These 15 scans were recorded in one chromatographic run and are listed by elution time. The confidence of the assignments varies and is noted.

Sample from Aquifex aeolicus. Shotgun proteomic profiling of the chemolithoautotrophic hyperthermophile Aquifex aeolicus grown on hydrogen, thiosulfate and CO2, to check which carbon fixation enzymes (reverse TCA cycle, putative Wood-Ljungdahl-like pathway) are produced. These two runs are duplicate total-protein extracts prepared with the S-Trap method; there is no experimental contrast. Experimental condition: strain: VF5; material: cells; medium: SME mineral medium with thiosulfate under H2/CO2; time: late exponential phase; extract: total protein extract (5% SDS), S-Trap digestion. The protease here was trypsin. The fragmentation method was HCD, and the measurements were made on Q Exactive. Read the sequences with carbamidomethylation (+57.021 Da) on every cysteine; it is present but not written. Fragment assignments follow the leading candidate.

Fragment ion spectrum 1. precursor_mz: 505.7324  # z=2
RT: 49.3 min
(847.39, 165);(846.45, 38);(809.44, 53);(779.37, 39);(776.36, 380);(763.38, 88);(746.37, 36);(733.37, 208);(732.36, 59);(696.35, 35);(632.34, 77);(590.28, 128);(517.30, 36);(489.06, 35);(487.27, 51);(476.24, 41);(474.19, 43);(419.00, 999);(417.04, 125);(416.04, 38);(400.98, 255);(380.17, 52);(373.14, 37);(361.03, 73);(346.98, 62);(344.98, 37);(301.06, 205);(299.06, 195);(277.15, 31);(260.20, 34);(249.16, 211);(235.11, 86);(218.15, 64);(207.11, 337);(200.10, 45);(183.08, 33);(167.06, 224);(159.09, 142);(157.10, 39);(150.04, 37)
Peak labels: y2 218.15 | y4 476.24 | y5 590.28 | y6 776.36 | y7 847.39 | b2 235.11 | y6-NH3^2 380.17 | a2 207.11 | int. NEE 373.14 | imm. W 159.09
Best match: YAWNEEAK - very high, 99%
Chemical formula: C46H63N11O15 | Precursor error: -0.3 ppm | Backbone bonds with an ion: 5 of 7 | Termini: one end was not made by the enzyme | Stretches of unproven order: A7-K8

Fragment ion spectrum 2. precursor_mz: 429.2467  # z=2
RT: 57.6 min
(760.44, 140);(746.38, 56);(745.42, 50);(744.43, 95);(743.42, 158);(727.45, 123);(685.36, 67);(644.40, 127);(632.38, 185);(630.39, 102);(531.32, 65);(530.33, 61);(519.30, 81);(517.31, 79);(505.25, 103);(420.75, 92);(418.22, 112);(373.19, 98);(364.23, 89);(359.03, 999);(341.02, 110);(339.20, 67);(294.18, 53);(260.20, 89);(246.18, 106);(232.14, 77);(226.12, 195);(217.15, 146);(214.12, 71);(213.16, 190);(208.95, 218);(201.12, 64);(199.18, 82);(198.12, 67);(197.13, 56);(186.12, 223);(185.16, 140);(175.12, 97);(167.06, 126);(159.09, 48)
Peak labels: y2 260.20 | y4 519.30 | y5 632.38 | y6 760.44 | b2 226.12 | b3 339.20 | y6-NH3 743.42 | a2 198.12
Best match: PQLMQLK - high, 90%
Chemical formula: C38H68N10O10S | Precursor error: -6.1 ppm | Backbone bonds with an ion: 4 of 6 | Stretches of unproven order: M4-Q5, L6-K7

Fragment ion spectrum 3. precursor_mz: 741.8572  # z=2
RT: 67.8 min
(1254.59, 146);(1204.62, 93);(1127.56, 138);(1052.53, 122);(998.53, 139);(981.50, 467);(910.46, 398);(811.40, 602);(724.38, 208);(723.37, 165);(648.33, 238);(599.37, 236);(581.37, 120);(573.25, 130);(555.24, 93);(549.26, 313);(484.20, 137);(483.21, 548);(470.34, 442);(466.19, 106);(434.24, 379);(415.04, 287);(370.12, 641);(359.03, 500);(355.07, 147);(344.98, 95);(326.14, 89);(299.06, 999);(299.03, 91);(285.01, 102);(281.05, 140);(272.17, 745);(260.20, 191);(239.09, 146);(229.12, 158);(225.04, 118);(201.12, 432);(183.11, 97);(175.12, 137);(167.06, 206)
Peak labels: y1 175.12 | y4 434.24 | y5 549.26 | y6 648.33 | y7 811.40 | y8 910.46 | y9 981.50 | y10 1052.53 | y12 1254.59 | b2 229.12 | b6 573.25 | b3-H2O 326.14 | b5-H2O 484.20 | b6-H2O 555.24 | a2 201.12
Best match: EVDSAAVYVN(+0.98)ASTR - very high, 99%
Chemical formula: C62H99N17O25 | Precursor error: +0.0 ppm | Backbone bonds with an ion: 9 of 13 | Stretches of unproven order: E1-V2, D3-S4, A11-T13

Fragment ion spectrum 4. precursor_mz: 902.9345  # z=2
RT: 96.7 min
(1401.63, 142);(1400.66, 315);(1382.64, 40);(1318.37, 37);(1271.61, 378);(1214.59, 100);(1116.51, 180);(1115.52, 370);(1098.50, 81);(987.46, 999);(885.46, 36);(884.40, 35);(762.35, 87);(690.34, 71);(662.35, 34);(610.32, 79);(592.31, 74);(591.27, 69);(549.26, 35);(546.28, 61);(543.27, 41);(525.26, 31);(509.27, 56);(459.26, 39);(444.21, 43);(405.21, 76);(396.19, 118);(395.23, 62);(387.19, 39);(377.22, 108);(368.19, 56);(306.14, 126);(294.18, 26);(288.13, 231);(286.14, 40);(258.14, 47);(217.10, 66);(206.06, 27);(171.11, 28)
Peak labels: y4 546.28 | y6 762.35 | y8 987.46 | y9 1115.52 | y10 1214.59 | y11 1271.61 | y12 1400.66 | b3 306.14 | b4 405.21 | b6 591.27 | b7 690.34 | y9-NH3 1098.50 | y9-H2O^2 549.26 | y12-H2O 1382.64 | b2-H2O 217.10 | b3-H2O 288.13 | a4 377.22 | a7 662.35 | int. AV 171.11 | int. SAV 258.14 | int. VEG 286.14 | int. SAVE 387.19
Best match: FSAVEGVQPQSEANWR - very high, 99%
Chemical formula: C79H117N23O26 | Precursor error: +0.2 ppm | Backbone bonds with an ion: 8 of 15 | Termini: one end was not made by the enzyme | Stretches of unproven order: F1-A3, P9-Q10, S11-E12, A13-R16

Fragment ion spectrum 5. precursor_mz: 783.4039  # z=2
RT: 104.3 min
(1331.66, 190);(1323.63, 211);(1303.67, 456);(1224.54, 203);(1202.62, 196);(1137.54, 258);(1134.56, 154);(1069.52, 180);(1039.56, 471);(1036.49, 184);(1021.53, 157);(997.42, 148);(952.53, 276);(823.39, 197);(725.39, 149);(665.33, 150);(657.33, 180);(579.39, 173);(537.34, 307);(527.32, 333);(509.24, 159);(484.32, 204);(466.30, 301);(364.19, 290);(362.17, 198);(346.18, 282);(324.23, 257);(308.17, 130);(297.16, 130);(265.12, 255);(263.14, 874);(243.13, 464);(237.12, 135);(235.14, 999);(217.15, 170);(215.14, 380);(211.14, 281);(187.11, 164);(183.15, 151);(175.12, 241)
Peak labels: y2 217.15 | y8 725.39 | y11 952.53 | y12 1039.56 | y13 1202.62 | y14 1303.67 | b2 263.14 | b3 364.19 | b11 1134.56 | y12-H2O 1021.53 | b3-H2O 346.18 | b4-H2O 509.24 | b8-H2O 823.39 | a2 235.14 | int. SV 187.11 | int. YT-CO 237.12 | int. YT 265.12 | int. GLH 308.17
Best match: VYTYSGGLHGVGASVV - high, 90%
Chemical formula: C71H108N18O22 | Precursor error: +3.0 ppm | Backbone bonds with an ion: 7 of 15 | Termini: one end was not made by the enzyme | Stretches of unproven order: V1-Y2, G6-L8, H9-V11, G12-S14

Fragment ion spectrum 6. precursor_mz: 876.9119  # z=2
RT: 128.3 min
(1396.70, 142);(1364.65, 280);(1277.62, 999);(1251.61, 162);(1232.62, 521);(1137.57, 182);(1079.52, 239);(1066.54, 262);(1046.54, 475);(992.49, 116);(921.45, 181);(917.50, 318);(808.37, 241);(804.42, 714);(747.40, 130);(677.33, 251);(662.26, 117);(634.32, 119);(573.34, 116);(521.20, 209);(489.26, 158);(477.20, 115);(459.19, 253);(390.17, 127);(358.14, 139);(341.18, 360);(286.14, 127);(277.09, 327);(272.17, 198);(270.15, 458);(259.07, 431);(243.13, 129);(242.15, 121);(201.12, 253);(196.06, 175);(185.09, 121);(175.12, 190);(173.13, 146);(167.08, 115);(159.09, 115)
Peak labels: y1 175.12 | y5 634.32 | y6 747.40 | y7 804.42 | y8 917.50 | y9 1046.54 | y10 1232.62 | b4 358.14 | b5 521.20 | imm. W 159.09
Best match: N(+0.98)AGNYWEIGLTETQR - moderate, 65%; alternatively NAGN(+0.98)YWEIGLTETQR - very low, 30%

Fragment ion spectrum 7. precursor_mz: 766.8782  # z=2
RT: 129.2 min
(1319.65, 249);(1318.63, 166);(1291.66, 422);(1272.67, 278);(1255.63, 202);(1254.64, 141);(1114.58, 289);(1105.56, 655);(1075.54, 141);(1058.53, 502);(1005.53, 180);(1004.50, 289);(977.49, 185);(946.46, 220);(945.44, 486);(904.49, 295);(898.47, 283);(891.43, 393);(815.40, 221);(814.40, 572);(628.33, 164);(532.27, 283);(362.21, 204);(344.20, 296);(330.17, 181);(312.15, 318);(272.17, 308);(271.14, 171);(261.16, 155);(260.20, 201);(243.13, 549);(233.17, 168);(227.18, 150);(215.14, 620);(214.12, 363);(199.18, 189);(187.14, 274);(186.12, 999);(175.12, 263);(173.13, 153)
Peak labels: y2 260.20 | y10 1114.58 | y12 1318.63 | b2 214.12 | b3 271.14 | y12-CH4SO 1254.64 | a2 186.12 | y12-CH4SO isotope 1255.63
Best match: NVGM(+15.99)GSDYTLFALK as its M+1 isotope - low, 50%; alternatively something unlisted - low, 50%

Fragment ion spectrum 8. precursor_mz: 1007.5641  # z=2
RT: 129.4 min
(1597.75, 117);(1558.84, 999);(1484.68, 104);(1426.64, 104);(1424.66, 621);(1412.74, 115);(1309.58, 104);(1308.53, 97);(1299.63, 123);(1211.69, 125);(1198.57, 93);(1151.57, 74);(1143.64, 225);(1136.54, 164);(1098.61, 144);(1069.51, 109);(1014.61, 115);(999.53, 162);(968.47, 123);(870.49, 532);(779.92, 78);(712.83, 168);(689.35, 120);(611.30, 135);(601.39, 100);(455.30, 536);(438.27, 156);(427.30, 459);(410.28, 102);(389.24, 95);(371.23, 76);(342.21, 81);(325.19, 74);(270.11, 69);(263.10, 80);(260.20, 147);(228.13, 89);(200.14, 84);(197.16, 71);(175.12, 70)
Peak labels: y2 260.20 | y3 389.24 | y5 601.39 | y8 870.49 | y9 999.53 | y10 1098.61 | y11 1211.69 | y14 1558.84 | y14^2 779.92 | b3 342.21 | b4 455.30 | b9 1014.61 | b10 1143.64 | b13 1412.74 | y3-H2O 371.23 | b3-NH3 325.19 | b4-NH3 438.27 | a4 427.30 | int. NI-CO 200.14 | int. NI 228.13 | int. PGD 270.11 | int. PGDVIE 611.30 | int. PSYLVE 689.35
Best match: KVNIPSYLVEPGDVIEIK as its M+1 isotope - very high, 99%
Chemical formula: C93H153N21O28 | Backbone bonds with an ion: 9 of 17 | Stretches of unproven order: K1-N3, P5-Y7, P11-D13, V14-I15, I17-K18

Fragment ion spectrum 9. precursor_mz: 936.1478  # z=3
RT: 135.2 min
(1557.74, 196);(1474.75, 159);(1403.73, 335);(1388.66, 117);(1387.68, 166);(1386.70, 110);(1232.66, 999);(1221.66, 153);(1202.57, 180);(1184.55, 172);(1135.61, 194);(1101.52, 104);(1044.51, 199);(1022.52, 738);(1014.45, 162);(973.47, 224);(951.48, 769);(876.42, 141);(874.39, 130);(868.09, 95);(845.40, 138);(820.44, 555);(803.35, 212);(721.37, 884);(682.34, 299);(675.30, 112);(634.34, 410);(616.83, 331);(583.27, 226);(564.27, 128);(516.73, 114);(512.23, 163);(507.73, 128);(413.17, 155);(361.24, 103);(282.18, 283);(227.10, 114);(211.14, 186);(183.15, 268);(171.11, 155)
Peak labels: y3 361.24 | y6 634.34 | y7 721.37 | y8 820.44 | y9 951.48 | y10 1022.52 | y11 1135.61 | b2 171.11 | b6 583.27 | b7 682.34 | b8 845.40 | b9 973.47 | b10 1044.51 | b11 1101.52 | b12 1202.57 | b14 1386.70 | b16 1557.74 | b12-H2O 1184.55 | int. PE 227.10 | int. PEGE 413.17 | int. PEGEVY 675.30
Best match: VAPEGEVYQAGTLAGNP(+15.99)LAMVSGSETLK as its M+1 isotope - high, 90%
Chemical formula: C121H197N31O43S | Backbone bonds with an ion: 17 of 27 | Stretches of unproven order: V1-A2, P3-E6, L13-A14, G15-N16, G23-E25, T26-K28

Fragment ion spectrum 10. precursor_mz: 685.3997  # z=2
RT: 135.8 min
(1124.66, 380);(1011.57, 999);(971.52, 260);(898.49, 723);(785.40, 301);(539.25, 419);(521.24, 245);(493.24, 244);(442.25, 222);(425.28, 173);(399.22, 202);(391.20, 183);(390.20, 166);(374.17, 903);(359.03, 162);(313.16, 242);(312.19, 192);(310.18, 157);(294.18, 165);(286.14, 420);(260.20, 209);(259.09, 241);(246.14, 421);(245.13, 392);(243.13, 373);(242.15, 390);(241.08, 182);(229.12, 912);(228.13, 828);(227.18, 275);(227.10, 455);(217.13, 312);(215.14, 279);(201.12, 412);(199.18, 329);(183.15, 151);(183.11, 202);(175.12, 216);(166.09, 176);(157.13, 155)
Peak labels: y2 246.14 | b7 785.40 | b8 898.49 | b9 1011.57 | b10 1124.66 | y2-H2O 228.13 | y2-NH3 229.12 | int. LGD 286.14 | int. LGDL 399.22
Best match: LKEELGDLLLQV - high, 85%; alternatively something unlisted - very low, 15%
Chemical formula: C62H108N14O20 | Precursor error: -1.2 ppm | Backbone bonds with an ion: 4 of 11 | Termini: one end was not made by the enzyme | Stretches of unproven order: L1-D7, Q11-V12

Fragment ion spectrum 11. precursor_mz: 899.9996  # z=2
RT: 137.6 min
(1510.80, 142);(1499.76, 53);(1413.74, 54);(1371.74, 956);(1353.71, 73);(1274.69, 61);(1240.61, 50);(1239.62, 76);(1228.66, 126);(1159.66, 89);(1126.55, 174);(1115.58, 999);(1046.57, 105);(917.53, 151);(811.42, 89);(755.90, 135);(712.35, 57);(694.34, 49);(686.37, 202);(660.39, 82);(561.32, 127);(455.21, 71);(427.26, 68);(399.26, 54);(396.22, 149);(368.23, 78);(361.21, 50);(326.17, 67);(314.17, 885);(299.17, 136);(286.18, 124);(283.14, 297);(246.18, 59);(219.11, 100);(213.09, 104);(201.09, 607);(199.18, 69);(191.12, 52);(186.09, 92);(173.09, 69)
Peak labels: y2 246.18 | y3 361.21 | y5 561.32 | y6 660.39 | y9 917.53 | y10 1046.57 | y11 1159.66 | y12 1274.69 | y13 1371.74 | y13^2 686.37 | b2 201.09 | b3 314.17 | b4 427.26 | a2 173.09 | a3 286.18 | a4 399.26 | int. PD 213.09 | int. IPD 326.17 | int. PDLE 455.21
Best match: AEIIPDLEGSLVSIDVK as its M+1 isotope - very high, 99%
Chemical formula: C80H136N18O28 | Backbone bonds with an ion: 11 of 16 | Stretches of unproven order: A1-E2, G9-L11, S13-I14, V16-K17

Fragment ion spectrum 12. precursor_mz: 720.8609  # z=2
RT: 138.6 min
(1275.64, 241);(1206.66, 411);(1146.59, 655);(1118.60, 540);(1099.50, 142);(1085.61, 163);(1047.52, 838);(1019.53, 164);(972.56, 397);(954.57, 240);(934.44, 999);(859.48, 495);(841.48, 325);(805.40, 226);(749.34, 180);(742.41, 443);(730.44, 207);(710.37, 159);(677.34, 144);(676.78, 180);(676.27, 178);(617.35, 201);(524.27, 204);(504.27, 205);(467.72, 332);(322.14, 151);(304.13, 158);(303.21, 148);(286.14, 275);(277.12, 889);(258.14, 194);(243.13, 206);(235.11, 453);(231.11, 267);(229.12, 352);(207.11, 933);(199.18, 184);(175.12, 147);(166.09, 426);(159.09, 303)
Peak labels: y1 166.09 | b5 677.34 | b6 805.40 | b7 934.44 | b7^2 467.72 | b8 1047.52 | b8^2 524.27 | b9 1146.59 | b10 1275.64 | y2-H2O 277.12 | a8 1019.53 | a9 1118.60
Best match: ERPFFQELVEF - very high, 99%
Chemical formula: C69H97N15O19 | Precursor error: -0.9 ppm | Backbone bonds with an ion: 6 of 10 | Termini: one end was not made by the enzyme | Stretches of unproven order: E1-F5

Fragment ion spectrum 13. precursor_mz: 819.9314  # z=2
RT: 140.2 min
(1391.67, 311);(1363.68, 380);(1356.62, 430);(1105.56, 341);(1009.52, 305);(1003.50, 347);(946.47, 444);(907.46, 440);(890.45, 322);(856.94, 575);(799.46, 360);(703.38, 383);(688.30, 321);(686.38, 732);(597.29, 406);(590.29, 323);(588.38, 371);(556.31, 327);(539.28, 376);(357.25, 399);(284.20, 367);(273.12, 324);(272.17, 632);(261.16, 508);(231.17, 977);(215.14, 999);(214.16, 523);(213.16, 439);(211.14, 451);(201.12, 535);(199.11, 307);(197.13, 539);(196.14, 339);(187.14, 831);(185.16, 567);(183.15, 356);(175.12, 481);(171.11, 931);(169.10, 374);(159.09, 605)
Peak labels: y2 231.17 | b2 171.11 | b3 284.20 | b6 556.31 | b7 703.38 | b9 907.46 | y2-H2O 213.16 | b6-NH3 539.28 | b9-NH3 890.45 | b10-H2O 946.47 | b11-H2O 1003.50 | b15-NH3 1391.67 | int. SNA 273.12
Best match: VALSNAFGFGGTNATLV - high, 90%
Chemical formula: C74H115N19O23 | Precursor error: +4.2 ppm | Backbone bonds with an ion: 6 of 16 | Termini: one end was not made by the enzyme | Stretches of unproven order: V1-A2, S4-A6, G8-F9, G10-T15, L16-V17

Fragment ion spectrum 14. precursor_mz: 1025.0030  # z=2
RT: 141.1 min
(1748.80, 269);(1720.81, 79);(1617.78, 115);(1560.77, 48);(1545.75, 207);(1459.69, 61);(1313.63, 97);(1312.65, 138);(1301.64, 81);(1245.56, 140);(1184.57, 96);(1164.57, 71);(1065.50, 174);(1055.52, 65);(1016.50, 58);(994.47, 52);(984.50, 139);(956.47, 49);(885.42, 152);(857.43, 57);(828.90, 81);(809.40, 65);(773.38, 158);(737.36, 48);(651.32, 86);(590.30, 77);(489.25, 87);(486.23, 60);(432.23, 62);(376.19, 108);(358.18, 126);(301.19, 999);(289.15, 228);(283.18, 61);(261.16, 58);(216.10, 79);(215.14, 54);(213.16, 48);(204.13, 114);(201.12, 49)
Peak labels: y2 204.13 | y3 301.19 | y4 432.23 | y5 489.25 | y6 590.30 | y7 737.36 | y9 994.47 | y10 1065.50 | y11 1164.57 | y12 1301.64 | y12^2 651.32 | y14 1545.75 | y14^2 773.38 | b2 289.15 | b3 376.19 | b7 885.42 | b8 984.50 | b9 1055.52 | b10 1184.57 | b11 1312.65 | b12 1459.69 | b13 1560.77 | b14 1617.78 | b14^2 809.40 | b15 1748.80 | y3-H2O 283.18 | y15-NH3^2 828.90 | b3-H2O 358.18 | b4-H2O 486.23 | a2 261.16 | a7 857.43 | a15 1720.81 | precursor-NH3^2 1016.50 | int. LS 201.12 | int. SQ 216.10
Best match: (+27.99)-FLSQPFHVAEQFTGMPGK - low, 60%; alternatively something unlisted - low, 40%

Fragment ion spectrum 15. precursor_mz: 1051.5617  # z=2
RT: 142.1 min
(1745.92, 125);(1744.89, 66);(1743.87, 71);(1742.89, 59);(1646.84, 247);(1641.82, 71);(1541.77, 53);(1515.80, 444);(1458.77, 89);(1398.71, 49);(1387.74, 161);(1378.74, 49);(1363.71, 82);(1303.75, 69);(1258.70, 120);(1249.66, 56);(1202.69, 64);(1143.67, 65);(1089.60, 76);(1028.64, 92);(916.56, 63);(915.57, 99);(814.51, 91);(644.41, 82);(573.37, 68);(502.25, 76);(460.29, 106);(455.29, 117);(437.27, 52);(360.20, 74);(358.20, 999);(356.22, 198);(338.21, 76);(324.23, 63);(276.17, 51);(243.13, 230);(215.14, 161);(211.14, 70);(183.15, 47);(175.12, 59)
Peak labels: y1 175.12 | y2 276.17 | y4 460.29 | y5 573.37 | y6 644.41 | y8 814.51 | y9 915.57 | y10 1028.64 | y11 1143.67 | y12 1258.70 | y13 1387.74 | y14 1458.77 | y15 1515.80 | y16 1646.84 | y17 1745.92 | b2 243.13 | b3 356.22 | b4 455.29 | b16 1641.82 | b3-H2O 338.21 | b4-H2O 437.27 | a2 215.14
Best match: EIIVMGAEDDLTGLAIALTR as its M+1 isotope - very high, 99%
Chemical formula: C91H157N23O31S | Backbone bonds with an ion: 16 of 19 | Stretches of unproven order: E1-I2, G13-L14, A17-L18